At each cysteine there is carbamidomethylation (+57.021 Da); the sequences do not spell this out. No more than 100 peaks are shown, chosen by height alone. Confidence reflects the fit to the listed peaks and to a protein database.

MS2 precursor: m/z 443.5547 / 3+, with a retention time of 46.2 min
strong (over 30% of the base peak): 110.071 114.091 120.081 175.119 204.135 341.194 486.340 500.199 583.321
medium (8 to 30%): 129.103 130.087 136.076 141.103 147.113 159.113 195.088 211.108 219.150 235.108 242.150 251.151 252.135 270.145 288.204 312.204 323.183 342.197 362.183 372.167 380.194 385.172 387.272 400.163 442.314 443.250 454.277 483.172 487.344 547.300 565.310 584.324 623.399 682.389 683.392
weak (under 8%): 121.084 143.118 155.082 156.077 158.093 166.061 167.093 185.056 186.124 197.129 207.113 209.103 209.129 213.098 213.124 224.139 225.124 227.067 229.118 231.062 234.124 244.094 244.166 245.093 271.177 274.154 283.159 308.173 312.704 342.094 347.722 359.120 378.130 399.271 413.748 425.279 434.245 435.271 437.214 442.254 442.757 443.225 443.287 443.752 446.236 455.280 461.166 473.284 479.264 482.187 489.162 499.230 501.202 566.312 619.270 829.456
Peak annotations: 147.113: y(1) | 204.135: y(2) | 341.194: y(3) | 454.277: y(4) | 583.321: y(5) | 682.389: y(6) | 829.456: y(7) | 270.145: b(2) | 385.172: b(3) | 500.199: b(4) | 129.103: y(1)-H2O | 130.087: y(1)-NH3 | 186.124: y(2)-H2O | 323.183: y(3)-H2O | 565.310: y(5)-H2O | 283.159: y(5)-H2O^2+ | 252.135: b(2)-H2O | 482.187: b(4)-H2O | 483.172: b(4)-NH3 | 114.091: a(1) | 242.150: a(2) | 167.093: int HG-CO | 195.088: int HG | 211.108: int VE-H2O | 229.118: int VE | 231.062: int DD | 244.094: int QD | 251.151: int IH | 308.173: int IHG | 359.120: int QDD | 362.183: int EIH-H2O | 378.130: int DDF | 380.194: int EIH | 437.214: int EIHG | 479.264: int VEIH | 110.071: imm H | 120.081: imm F | 121.084: imm F M+1 | 342.197: y(3) M+1 | 455.280: y(4) M+1 | 501.202: b(4) M+1 | 566.312: y(5)-H2O M+1 | 584.324: y(5) M+1 | 683.392: y(6) M+1
First choice: [Acetyl]-VQDDFVEIHGK
Conf.: 99%
PTMs: acetylation on the N-terminus; Calculated monoisotopic mass: 1327.6408 Da; Explained intensity: 62%; Observed mass: 1327.642 Da

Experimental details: This sample is of Homo sapiens origin. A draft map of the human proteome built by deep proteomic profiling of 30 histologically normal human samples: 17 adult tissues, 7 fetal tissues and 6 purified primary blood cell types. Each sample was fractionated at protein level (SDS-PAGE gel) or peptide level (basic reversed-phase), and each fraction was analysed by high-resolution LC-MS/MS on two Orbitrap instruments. The sample: clinical group: histologically normal; time: adult; material: retina; extract: SDS-PAGE gel protein fractionation; method: gel fractionation, LTQ Orbitrap Elite; fraction: 21. Digest: trypsin. How were the ions fragmented? By HCD.